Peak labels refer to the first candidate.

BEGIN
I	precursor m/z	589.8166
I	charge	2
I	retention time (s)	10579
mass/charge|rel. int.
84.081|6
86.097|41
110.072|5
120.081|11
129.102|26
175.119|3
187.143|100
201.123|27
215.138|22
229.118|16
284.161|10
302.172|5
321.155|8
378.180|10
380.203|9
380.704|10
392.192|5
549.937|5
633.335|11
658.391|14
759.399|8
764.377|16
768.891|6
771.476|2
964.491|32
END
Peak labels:
ion	m/z
y3	378.180
y6	633.335
y7	764.377
y9	964.491
b2	215.138
b3	302.172
y1-H2O	129.102
y2-NH3	201.123
b3-H2O	284.161
a2	187.143
imm K-NH3	84.081
imm L/I	86.097
Hits:
1. TISIMAALC(+57.02)AK (0.50)
2. TLSIMAALC(+57.02)AK (0.50)
Mass alone cannot separate the I and L versions.

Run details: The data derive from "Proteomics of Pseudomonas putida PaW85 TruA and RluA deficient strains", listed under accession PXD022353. The sample material stems from Pseudomonas putida KT2440. Experimental condition: strain: PaW85 (KT2440 isogenic); material: whole cells; genotype: truA deletion; medium: M9 glucose + casamino acids; time: mid-log phase. Enzyme: trypsin. Spectra from LTQ Orbitrap XL.